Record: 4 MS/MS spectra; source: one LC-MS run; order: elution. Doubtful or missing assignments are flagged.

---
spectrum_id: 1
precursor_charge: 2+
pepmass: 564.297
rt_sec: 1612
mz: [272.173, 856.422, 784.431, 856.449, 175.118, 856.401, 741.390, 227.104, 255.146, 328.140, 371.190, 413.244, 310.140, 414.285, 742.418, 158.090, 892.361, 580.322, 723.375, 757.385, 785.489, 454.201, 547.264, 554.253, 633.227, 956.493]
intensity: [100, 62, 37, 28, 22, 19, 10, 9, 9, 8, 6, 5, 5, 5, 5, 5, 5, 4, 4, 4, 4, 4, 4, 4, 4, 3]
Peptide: DGVVEKNNPR (prob. 90%)
Monoisotopic mass: 1126.5731 Da
Matched intensity: 63%
Peak identities:
  158.090 y(1)-NH3
  175.118 y(1)
  255.146 y(2)-NH3
  272.173 y(2)
  371.190 b(4)
  757.385 y(6)
  856.422 b(8)
  856.449 y(7)

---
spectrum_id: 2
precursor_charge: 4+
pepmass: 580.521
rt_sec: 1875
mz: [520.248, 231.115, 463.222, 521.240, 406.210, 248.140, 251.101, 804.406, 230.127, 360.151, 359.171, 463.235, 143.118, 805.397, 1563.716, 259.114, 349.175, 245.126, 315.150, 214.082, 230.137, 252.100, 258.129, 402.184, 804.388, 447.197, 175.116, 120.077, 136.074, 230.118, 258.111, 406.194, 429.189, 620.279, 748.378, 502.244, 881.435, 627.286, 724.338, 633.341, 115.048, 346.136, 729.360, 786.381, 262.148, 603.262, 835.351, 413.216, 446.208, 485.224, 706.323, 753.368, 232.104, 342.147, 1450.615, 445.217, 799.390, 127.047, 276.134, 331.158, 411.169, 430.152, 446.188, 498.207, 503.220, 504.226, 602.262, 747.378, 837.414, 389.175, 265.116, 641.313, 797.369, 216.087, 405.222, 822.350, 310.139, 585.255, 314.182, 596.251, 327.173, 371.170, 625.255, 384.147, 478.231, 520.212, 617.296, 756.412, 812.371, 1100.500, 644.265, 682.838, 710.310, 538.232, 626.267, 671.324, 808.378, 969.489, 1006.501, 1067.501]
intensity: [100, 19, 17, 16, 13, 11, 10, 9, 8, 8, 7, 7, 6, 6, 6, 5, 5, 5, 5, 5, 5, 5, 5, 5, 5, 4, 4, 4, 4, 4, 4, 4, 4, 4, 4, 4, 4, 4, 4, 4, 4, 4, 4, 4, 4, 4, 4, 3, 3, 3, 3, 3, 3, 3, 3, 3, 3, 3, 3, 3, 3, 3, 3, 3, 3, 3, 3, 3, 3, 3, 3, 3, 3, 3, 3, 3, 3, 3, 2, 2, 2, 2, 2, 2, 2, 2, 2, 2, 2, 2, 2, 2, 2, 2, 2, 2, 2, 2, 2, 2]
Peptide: (pyro)-QPSPEPEEDKLGFM(ox)TLDSGSR (prob. 55%)
Peak identities:
  175.116 y(1)
  245.126 y(2)-NH3
  262.148 y(2)
  389.175 y(4)-NH3
  406.210 y(4)
  503.220 y(5)-H2O
  521.240 y(5)
  602.262 b(6)-NH3
  617.296 b(11)(2+)
  786.381 y(14)(2+)

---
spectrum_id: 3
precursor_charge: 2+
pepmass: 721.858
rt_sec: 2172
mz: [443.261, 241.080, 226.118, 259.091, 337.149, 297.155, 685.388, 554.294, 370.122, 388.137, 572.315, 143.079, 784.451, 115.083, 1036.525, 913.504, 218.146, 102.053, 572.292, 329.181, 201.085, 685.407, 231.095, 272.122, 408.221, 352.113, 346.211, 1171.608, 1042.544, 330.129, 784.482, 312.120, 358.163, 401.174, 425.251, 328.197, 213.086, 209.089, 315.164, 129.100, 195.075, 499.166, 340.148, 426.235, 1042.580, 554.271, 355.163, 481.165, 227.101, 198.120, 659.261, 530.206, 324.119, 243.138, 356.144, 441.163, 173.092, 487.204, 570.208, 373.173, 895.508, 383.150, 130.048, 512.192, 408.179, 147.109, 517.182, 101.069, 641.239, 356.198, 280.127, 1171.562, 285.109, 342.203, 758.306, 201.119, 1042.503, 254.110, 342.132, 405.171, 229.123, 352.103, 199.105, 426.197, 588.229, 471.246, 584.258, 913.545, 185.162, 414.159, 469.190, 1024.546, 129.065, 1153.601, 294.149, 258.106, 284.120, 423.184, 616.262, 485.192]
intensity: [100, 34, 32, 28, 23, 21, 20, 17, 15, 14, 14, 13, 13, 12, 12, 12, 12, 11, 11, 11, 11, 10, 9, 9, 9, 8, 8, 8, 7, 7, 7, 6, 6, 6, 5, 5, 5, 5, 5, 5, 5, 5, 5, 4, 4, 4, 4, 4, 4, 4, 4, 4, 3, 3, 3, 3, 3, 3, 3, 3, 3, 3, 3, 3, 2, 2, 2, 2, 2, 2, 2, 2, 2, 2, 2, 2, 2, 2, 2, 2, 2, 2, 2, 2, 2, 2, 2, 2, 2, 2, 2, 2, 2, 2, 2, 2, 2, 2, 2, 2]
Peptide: (ac)-SAAEEAGVFHRAR (prob. 45%)
Peak identities:
  102.053 a(1)
  130.048 b(1)
  173.092 a(2)
  201.085 b(2)
  229.123 y(2)-NH3
  254.110 b(3)-H2O
  272.122 b(3)
  383.150 b(4)-H2O
  512.192 b(5)-H2O
  530.206 b(5)
  913.504 y(8)
  1024.546 y(9)-H2O
  1042.544 y(9)

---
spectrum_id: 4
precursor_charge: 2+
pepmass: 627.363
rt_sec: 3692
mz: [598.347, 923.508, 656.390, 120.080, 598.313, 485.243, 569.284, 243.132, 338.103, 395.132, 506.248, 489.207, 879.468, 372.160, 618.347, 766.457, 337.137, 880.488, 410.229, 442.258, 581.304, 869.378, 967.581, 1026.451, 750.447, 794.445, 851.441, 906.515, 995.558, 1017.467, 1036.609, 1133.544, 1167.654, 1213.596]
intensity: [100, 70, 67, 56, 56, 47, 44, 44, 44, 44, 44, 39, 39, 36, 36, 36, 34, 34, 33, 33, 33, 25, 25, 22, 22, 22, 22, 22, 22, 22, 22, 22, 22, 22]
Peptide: not identified

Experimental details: Cleaved with trypsin.